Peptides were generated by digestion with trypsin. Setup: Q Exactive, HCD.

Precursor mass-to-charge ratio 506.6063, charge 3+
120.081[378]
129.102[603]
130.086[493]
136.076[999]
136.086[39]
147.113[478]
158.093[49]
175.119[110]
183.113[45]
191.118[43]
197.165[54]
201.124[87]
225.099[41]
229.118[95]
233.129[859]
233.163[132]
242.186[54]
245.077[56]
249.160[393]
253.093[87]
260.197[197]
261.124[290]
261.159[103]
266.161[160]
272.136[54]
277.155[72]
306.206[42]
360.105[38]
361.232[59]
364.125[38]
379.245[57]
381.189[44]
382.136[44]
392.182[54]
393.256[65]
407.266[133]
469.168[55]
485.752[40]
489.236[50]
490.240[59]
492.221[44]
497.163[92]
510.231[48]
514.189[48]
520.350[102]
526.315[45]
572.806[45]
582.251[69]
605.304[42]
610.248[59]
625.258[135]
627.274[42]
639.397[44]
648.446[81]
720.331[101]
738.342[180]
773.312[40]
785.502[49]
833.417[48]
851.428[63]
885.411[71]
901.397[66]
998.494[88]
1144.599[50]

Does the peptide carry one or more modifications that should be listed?
Negative.

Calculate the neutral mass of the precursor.
Taking the proton mass 1.00728 off the m/z and then multiplying by 3 gives 1516.797 Da.

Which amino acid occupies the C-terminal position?
Lysine, i.e. K.

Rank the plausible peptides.
1. PYLDEDHKIFLK (0.99)

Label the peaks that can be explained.
  120.081 immonium F
  129.102 y1-H2O
  130.086 y1-NH3
  136.076 immonium Y
  147.113 y1
  201.124 LD-CO internal
  225.099 DH-CO internal
  229.118 LD internal
  233.129 a2
  233.163 IF-CO internal
  242.186 y2-H2O
  245.077 DE internal
  249.160 YL-CO internal
  253.093 DH internal
  260.197 y2
  261.124 b2
  261.159 IF internal
  266.161 HK internal
  277.155 YL internal
  360.105 DED internal
  364.125 EDH-H2O internal
  379.245 HKI internal
  381.189 DHK internal
  382.136 EDH internal
  392.182 YLD internal
  393.256 y6^2
  407.266 y3
  489.236 b4
  497.163 DEDH internal
  510.231 EDHK internal
  520.350 y4
  526.315 HKIF internal
  572.806 y9^2
  648.446 y5
  785.502 y6
  1144.599 y9

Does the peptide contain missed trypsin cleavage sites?
1, C-terminal to K8.

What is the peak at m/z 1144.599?
The ion at m/z 1144.599 is y9, corresponding to the last 9 residues (DEDHKIFLK), charge 1+.

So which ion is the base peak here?
That's immonium Y at m/z 136.076, in other words the immonium ion of tyrosine.

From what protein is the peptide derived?
Peptidase, M24 family protein (TDE_1482, Q73MM6), residues 568 to 579.